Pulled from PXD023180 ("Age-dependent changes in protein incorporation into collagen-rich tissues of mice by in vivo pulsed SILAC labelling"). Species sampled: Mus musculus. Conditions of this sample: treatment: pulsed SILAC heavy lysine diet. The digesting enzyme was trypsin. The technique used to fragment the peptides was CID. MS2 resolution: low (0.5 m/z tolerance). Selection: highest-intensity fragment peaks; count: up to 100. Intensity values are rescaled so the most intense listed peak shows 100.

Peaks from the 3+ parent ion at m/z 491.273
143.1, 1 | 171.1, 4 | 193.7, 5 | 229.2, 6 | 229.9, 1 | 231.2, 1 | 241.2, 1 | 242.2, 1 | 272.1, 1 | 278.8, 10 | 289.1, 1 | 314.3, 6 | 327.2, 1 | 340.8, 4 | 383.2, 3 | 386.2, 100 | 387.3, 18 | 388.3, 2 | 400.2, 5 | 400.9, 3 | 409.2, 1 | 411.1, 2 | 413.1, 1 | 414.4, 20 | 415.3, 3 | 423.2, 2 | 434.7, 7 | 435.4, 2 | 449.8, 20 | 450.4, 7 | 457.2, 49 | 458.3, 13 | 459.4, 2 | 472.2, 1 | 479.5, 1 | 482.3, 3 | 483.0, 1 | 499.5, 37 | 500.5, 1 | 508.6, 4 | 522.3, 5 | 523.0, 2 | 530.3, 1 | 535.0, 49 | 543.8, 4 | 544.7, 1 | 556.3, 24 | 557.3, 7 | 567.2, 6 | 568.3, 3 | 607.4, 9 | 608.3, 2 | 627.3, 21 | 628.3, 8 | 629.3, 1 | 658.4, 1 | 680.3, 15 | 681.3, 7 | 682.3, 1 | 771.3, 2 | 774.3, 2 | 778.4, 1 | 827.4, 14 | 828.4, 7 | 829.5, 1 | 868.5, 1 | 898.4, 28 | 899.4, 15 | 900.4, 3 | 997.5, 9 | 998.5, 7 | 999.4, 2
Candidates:
* EEGIRLFAVAPNR (prob. 99%)
Modified residues: none
Bond coverage: 6 of 12
Protein: Collagen alpha-2(VI) chain (Col6a2, Q02788)
Residues: 197-209
Organism: Mus musculus
Measured neutral mass: 1470.797 Da
Interpreted peaks: 193.7 is y3++; 229.2 is y4++; 278.8 is y5++; 314.3 is y6++; 340.8 is b6-H2O++; 386.2 is y3; 387.3 is y3 M+1; 411.1 is b4-H2O; 414.4 is b7-H2O++; 449.8 is b8-H2O++; 457.2 is y4; 458.3 is y4 M+1; 499.5 is b9-H2O++; 508.6 is b9++; 522.3 is y9++; 535.0 is b10-H2O++; 543.8 is b10++; 556.3 is y5; 557.3 is y5 M+1; 567.2 is b5-H2O; 607.4 is y11++; 627.3 is y6; 628.3 is y6 M+1; 680.3 is b6-H2O; 681.3 is b6-H2O M+1; 827.4 is b7-H2O; 828.4 is b7-H2O M+1; 898.4 is b8-H2O; 899.4 is b8-H2O M+1; 997.5 is b9-H2O; 998.5 is b9-H2O M+1